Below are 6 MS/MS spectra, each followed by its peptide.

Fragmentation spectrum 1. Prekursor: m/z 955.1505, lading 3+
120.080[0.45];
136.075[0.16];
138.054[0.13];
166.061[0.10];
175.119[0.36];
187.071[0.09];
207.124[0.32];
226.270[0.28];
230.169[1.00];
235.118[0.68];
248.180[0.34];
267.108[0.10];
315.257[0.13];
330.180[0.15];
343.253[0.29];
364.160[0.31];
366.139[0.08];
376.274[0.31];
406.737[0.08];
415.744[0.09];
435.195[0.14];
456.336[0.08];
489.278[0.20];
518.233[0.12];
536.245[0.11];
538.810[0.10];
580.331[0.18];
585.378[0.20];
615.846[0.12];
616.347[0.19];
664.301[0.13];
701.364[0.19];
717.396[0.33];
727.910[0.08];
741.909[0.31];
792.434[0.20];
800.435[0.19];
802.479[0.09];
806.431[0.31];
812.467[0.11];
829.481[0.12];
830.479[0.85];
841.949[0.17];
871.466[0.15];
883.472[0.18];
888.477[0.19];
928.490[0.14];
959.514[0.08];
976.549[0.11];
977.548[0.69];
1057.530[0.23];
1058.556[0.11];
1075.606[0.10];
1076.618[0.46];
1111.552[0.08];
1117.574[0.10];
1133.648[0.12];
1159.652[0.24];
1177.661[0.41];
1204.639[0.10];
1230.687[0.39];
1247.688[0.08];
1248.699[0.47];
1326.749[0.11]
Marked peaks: 230.169 intact tag, 175.119 y1, 1057.530 b8, 701.364 b4, 888.477 y8, 800.435 b5, 871.466 b6, 928.490 b7, 1117.574 y11, 959.514 y9
Ranked matches: {"[TMT6plex]-EINDVAGEIDSVTSSGTAPSTTLVDR": "fairly high"}
Bonds covered: 9 of 25

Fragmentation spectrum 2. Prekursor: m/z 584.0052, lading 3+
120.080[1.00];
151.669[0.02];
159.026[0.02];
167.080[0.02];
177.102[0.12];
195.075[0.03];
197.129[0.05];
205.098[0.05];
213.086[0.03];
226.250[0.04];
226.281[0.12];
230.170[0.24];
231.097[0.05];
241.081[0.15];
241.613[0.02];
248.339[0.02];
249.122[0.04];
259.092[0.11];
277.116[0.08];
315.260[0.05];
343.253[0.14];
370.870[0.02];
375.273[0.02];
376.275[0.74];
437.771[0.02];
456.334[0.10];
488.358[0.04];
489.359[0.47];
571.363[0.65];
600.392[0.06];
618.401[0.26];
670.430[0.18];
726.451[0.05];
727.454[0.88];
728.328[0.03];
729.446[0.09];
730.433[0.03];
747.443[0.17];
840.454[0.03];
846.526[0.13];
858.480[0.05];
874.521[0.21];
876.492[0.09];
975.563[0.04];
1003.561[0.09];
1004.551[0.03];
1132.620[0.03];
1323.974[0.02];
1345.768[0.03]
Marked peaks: 120.080 immonium F, 727.454 b5, 376.275 y1, 571.363 b3, 489.359 y2, 618.401 y3, 230.170 intact tag, 874.521 b6, 670.430 b4, 747.443 y4, 241.081 EE-H2O internal, 343.253 b1, 846.526 a6, 177.102 GF-CO internal, 259.092 EE internal, 456.334 b2, 876.492 y5, 1003.561 b7, 277.116 FE internal, 600.392 y3-H2O, 231.097 EE-CO internal, 858.480 y5-H2O, 205.098 GF internal, 315.260 a1, 249.122 FE-CO internal, 975.563 a7
Ranked matches: {"[TMT6plex]-ILDVGFEEELK[TMT6plex]": "high"}
Bonds covered: 10 of 10

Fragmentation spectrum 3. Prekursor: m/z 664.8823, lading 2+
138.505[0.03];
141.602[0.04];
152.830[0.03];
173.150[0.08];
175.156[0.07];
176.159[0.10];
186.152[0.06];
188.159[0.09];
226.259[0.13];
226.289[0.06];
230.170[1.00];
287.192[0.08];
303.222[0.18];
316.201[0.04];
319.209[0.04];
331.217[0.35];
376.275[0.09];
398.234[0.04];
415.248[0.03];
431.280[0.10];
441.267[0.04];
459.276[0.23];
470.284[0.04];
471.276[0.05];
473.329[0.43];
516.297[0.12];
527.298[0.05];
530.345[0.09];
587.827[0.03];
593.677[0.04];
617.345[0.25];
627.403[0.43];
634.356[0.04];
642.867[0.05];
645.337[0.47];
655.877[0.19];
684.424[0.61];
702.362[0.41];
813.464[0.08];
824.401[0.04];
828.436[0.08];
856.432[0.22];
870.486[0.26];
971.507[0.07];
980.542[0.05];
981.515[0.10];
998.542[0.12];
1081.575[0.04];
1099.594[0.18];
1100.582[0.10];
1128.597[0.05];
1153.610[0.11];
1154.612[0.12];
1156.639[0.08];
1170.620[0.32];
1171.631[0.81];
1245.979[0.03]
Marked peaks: 230.170 intact tag, 684.424 y5, 645.337 b4, 627.403 y4, 473.329 y2, 702.362 b5, 331.217 b1, 870.486 y7, 617.345 a4, 459.276 b2, 856.432 b7, 655.877 prec-H2O^2+, 303.222 a1, 516.297 b3, 998.542 y8, 431.280 a2, 981.515 y8-NH3, 376.275 y1, 530.345 y3, 828.436 a7, 813.464 y6, 980.542 y8-H2O, 441.267 b2-H2O, 398.234 y6-H2O^2+
Ranked matches: {"[TMT6plex]-TQGEGPGPK[TMT6plex]": "high"}
Bonds covered: 8 of 8

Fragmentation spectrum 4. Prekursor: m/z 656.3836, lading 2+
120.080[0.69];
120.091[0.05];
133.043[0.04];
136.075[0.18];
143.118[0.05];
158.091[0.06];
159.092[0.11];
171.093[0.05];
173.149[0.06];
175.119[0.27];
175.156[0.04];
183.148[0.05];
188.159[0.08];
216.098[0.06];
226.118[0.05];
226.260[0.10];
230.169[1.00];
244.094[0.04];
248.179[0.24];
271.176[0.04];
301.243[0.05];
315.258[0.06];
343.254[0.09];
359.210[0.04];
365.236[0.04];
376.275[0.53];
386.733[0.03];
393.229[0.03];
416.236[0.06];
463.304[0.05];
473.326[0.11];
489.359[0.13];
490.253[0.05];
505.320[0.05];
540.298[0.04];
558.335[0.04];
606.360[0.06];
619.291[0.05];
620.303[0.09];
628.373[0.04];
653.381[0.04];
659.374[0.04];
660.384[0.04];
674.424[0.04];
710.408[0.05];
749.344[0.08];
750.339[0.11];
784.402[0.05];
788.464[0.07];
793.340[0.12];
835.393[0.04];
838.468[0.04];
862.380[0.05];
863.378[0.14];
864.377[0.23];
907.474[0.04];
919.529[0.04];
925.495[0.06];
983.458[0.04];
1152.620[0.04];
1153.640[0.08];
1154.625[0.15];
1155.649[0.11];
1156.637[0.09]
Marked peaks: 230.169 intact tag, 120.080 immonium F, 175.119 y1, 136.075 immonium Y, 158.091 y1-NH3, 925.495 b6, 710.408 b4, 653.381 b3, 271.176 y2-NH3, 540.298 b2, 907.474 b6-H2O, 838.468 b5, 365.236 a1, 919.529 y8, 659.374 y6, 393.229 b1, 386.733 y7^2+
Ranked matches: {"[TMT6plex]-YFLGQSVLR": "high"}
Bonds covered: 7 of 8

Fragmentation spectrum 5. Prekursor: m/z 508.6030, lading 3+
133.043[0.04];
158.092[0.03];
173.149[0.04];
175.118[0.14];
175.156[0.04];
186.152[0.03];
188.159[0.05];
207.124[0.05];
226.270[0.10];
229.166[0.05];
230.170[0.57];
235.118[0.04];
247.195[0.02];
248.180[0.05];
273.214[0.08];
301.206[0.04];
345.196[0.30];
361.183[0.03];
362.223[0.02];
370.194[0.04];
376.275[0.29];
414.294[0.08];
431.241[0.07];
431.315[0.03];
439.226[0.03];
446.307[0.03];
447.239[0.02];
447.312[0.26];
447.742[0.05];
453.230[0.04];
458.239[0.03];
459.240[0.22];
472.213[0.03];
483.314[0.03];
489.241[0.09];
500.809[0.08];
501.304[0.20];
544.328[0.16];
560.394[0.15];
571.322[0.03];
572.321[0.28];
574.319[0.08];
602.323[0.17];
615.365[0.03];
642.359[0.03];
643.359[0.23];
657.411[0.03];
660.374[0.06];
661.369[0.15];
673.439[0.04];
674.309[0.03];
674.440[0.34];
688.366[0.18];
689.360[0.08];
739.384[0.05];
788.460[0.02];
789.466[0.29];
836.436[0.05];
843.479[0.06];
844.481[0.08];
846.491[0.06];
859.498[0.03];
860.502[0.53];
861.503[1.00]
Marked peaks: 230.170 intact tag, 688.366 b4, 602.323 y5, 175.118 y1, 489.241 y4, 574.319 b3, 273.214 a1, 414.294 b2, 836.436 y7, 739.384 y6, 370.194 y6^2+, 301.206 b1, 453.230 b6-NH3^2+, 133.043 immonium C(cam), 361.183 y3, 158.092 y1-NH3, 472.213 y4-NH3
Ranked matches: {"[TMT6plex]-ALC[Carbamidomethyl]NPHIQADR": "high"}
Bonds covered: 9 of 10

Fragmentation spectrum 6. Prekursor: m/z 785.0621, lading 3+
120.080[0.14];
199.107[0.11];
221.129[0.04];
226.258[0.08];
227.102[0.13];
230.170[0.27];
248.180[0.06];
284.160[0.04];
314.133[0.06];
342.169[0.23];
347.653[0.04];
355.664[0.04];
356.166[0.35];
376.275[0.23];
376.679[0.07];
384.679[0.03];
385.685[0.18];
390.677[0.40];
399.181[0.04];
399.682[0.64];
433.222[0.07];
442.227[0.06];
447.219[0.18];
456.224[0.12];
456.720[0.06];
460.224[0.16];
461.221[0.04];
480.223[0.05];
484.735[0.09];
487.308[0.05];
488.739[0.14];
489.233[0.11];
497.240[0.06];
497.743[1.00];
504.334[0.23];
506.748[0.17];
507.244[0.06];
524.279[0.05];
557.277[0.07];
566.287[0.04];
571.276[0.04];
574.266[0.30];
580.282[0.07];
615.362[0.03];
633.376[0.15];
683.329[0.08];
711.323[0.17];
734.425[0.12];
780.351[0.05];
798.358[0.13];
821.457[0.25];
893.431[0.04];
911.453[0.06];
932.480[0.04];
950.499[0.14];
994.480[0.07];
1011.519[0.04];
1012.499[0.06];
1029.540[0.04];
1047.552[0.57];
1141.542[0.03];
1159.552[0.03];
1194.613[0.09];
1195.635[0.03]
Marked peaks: 497.743 b7-H2O^2+, 399.682 b5^2+, 1047.552 y7, 390.677 b5-H2O^2+, 356.166 b4^2+, 574.266 b3, 230.170 intact tag, 821.457 y5, 376.275 y1, 504.334 y2, 447.219 b6-H2O^2+, 711.323 b4, 506.748 b7^2+, 460.224 b2, 633.376 y3, 120.080 immonium F, 950.499 y6, 798.358 b5, 227.102 PE internal, 456.224 b6^2+, 734.425 y4, 199.107 PE-CO internal, 1194.613 y8, 683.329 a4, 994.480 b7-H2O, 580.282 b8^2+, 314.133 PES internal, 524.279 y7^2+, 487.308 y2-NH3, 780.351 b5-H2O, 571.276 b8-H2O^2+, 932.480 y6-H2O, 893.431 b6-H2O, 1029.540 y7-H2O, 347.653 b4-NH3^2+, 1141.542 b8-H2O, 1159.552 b8, 615.362 y3-H2O
Ranked matches: {"[TMT6plex]-DDNHSLTFFPESTEQK[TMT6plex]": "high"}
Bonds covered: 14 of 15

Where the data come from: The sample comes from Homo sapiens. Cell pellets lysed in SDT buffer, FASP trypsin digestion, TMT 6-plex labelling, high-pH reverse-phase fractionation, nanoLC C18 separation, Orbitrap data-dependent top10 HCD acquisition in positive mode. Recorded for this sample: strain: SaOS-2; material: osteosarcoma cells; tmt mix: MST4 overexpression and empty vector control, three replicates each. Peptides were generated by digestion with trypsin. Spectra were acquired by HCD fragmentation; the instrument was Orbitrap Fusion.